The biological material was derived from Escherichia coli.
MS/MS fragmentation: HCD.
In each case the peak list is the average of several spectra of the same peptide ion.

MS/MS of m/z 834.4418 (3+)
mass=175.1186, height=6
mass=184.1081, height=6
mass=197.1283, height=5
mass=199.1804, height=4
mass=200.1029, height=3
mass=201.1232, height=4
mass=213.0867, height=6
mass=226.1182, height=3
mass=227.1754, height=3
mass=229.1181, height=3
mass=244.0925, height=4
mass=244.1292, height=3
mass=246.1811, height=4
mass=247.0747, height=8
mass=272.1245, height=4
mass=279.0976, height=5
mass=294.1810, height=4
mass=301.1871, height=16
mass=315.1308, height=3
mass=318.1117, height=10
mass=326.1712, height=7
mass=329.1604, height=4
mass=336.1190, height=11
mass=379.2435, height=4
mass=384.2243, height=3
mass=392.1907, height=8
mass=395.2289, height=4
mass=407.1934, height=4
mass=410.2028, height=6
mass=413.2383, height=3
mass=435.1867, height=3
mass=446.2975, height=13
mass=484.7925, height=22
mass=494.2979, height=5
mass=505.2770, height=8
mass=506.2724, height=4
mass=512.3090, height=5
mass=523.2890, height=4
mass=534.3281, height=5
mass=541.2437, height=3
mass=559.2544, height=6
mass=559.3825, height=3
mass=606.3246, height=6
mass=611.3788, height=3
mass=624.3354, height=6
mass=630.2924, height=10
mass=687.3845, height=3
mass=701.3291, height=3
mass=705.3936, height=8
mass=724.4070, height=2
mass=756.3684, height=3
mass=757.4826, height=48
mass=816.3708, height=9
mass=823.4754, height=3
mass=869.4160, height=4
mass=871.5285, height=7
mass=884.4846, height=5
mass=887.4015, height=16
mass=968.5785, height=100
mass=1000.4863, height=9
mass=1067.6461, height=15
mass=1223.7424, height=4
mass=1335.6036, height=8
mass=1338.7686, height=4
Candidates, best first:
1. MDAAGLAWAIYDGVVPNPTITVVK 0.99
Residues the ladder does not order: M1-D2, A4-L6, P18-T19, T21-V22, V23-K24
Assignments: 197.13: internal VP, 200.10: internal AAG, 201.12: internal TV, 246.18: y2, 247.07: b2, 272.12: internal DGV, 279.10: internal YD, 315.13: internal DAAG, 318.11: b3, 329.16: internal AWA, 336.12: internal YDG, 379.24: y7(2+), 410.20: internal PNPT, 413.24: internal PTIT, 435.19: internal YDGV, 446.30: y4, 484.79: y9(2+), 512.31: internal PTITV, 523.29: internal PNPTI, 534.33: y10(2+), 541.24: b6-H2O, 559.25: b6, 559.38: y5, 611.38: internal PTITVV, 624.34: internal PNPTIT, 630.29: b7, 757.48: y7, 816.37: b8, 871.53: y8, 887.40: b9, 968.58: y9, 1000.49: b10, 1067.65: y10, 1223.74: y12, 1335.60: b13, 1338.77: y13